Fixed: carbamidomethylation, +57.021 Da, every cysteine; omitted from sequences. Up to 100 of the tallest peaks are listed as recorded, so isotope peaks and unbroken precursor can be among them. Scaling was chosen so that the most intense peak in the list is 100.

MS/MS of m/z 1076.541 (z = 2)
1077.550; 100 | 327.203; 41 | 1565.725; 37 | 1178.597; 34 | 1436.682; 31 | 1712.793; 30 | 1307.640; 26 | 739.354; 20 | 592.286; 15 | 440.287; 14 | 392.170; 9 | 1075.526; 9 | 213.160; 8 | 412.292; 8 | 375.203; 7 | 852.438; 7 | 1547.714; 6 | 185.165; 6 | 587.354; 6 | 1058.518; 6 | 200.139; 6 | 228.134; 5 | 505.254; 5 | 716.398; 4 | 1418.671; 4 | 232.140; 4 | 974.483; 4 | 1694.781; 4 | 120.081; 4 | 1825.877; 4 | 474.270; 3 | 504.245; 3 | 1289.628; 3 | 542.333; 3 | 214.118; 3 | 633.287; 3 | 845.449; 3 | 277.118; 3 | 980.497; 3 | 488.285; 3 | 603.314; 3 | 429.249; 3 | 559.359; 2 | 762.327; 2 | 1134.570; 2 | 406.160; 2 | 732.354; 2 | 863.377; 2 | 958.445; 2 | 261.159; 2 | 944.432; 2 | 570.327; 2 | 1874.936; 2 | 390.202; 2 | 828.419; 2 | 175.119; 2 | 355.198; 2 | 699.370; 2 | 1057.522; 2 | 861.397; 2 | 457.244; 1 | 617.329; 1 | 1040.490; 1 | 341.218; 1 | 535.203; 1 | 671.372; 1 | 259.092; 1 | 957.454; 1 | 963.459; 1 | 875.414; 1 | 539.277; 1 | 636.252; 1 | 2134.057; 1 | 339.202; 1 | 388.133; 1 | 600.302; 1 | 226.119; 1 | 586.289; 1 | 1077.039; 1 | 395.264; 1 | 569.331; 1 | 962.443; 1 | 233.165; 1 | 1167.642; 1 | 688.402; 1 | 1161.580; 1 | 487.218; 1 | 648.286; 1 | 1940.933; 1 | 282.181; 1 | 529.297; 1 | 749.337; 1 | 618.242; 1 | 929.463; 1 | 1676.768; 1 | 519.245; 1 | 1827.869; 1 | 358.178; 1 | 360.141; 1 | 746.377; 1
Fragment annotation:
y(1)	175.119
y(2)	232.140
y(3)	392.170
y(4)	505.254
y(5)	592.286
y(6)	739.354
y(7)	852.438
y(8)	980.497
y(9)^2	539.277
y(10)	1178.597
y(11)	1307.640
y(12)	1436.682
y(13)	1565.725
y(14)	1712.793
y(15)	1825.877
b(2)	213.160
b(3)	327.203
b(4)	440.287
b(5)	587.354
b(6)	716.398
b(8)	974.483
y(10)-NH3	1161.580
y(11)-H2O	1289.628
y(12)-H2O	1418.671
y(13)-H2O	1547.714
y(14)-H2O	1694.781
b(5)-NH3	570.327
b(6)-NH3	699.370
b(7)-NH3	828.419
b(8)-NH3	957.454
b(9)-H2O	1057.522
a(2)	185.165
a(4)	412.292
a(5)	559.359
a(6)	688.402
int(NL-CO)	200.139
int(VN)	214.118
int(PQ)	226.119
int(NL)	228.134
int(LF-CO)	233.165
int(EE)	259.092
int(LF)	261.159
int(FE)	277.118
int(PQI)	339.202
int(EET)	360.141
int(NLF)	375.203
int(EEE)	388.133
int(LFE)	390.202
int(FEE)	406.160
int(VNLF)	474.270
int(NLFE)	504.245
int(LFEE)	519.245
int(FEEE)	535.203
immonium F	120.081
Assignment: IVNLFEEETPQIFSLCGR
Posterior probability: 99%
PTMs: only the fixed ones; Calculated monoisotopic mass: 2151.0670 Da; Share of listed intensity explained: 69%; Bonds covered: 16 of 17

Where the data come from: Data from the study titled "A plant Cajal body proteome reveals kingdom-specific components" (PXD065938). The sample material stems from Nicotiana benthamiana. Conditions of this sample: material: leaf nuclear fractions and isolated Cajal bodies; extract: fluorescence-activated sorted nuclei and particles, crosslink reversed; method: label-free, Orbitrap Exploris 480, top20 HCD; pooled peak list. The protease here was trypsin. Where isotope peaks gave a fragment's charge, it was converted to its singly charged m/z.